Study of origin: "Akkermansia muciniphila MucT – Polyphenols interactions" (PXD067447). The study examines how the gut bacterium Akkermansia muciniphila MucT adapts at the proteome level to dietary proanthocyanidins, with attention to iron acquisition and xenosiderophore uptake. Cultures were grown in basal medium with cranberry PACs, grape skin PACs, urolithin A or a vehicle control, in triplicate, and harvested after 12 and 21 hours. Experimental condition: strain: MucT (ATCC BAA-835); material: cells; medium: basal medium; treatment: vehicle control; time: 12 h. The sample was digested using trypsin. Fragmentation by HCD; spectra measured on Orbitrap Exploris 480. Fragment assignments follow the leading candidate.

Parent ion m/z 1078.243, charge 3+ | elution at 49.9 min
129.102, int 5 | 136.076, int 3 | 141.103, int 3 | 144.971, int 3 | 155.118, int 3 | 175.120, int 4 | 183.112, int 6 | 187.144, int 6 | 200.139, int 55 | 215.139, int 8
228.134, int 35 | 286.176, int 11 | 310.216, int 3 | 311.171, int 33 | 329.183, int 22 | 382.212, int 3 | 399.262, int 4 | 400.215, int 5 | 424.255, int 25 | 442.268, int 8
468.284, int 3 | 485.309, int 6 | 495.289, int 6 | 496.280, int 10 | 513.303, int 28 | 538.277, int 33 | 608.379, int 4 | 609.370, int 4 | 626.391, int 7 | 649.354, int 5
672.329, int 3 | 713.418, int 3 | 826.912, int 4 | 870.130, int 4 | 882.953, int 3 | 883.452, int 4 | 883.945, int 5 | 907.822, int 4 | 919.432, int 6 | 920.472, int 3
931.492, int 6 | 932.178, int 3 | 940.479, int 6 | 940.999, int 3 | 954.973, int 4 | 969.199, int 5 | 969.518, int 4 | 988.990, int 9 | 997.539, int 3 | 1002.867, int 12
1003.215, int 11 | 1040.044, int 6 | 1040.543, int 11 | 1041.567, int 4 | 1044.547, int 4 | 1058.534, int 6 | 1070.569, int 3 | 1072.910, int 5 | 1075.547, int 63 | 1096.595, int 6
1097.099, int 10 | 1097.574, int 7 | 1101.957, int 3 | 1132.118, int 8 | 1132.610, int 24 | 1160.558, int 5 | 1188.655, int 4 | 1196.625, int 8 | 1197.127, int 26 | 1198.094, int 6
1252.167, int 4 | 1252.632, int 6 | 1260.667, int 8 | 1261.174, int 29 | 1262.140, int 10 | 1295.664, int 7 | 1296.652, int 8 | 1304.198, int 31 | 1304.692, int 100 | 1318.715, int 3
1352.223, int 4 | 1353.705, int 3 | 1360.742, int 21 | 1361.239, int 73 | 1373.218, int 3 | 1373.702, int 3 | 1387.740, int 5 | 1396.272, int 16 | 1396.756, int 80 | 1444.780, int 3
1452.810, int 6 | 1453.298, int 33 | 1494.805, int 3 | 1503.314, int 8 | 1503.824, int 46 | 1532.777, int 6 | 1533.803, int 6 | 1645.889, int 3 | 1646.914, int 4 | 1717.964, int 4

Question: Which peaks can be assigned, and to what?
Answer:
  175.12 y1 +R
  1075.55 y9
  538.28 y9^2
  826.91 y14^2
  883.45 y15^2 +I
  1040.04 y18^2 +SLI
  1096.60 y19^2 +L
  1132.12 y20^2 +A
  1196.63 y21^2 +E
  1260.67 y22^2 +Q
  1503.31 y27^2
  228.13 b2 +NI
  329.18 b3 +T
  442.27 b4 +L
  513.30 b5 +A
  626.39 b6 +L
  713.42 b7 +S
  1041.57 b10 +QEA
  1058.53 y9-17
  1295.66 y23-17^2
  1352.22 y24-17^2
  1387.74 y25-17^2
  1494.81 y27-17^2
  311.17 b3-18
  424.26 b4-18
  495.29 b5-18
  496.28 b5-17
  608.38 b6-18
  609.37 b6-17
  1070.57 b20-18^2
  200.14 a2
  485.31 a5
  286.18 internal TLA
  399.26 internal ITLA
  136.08 immonium Y
  1040.54 y18^2 13C
  1097.10 y19^2 13C

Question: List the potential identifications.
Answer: {"NITLALSQEALSLIIKNGYDPQYGARPMR": 0.99}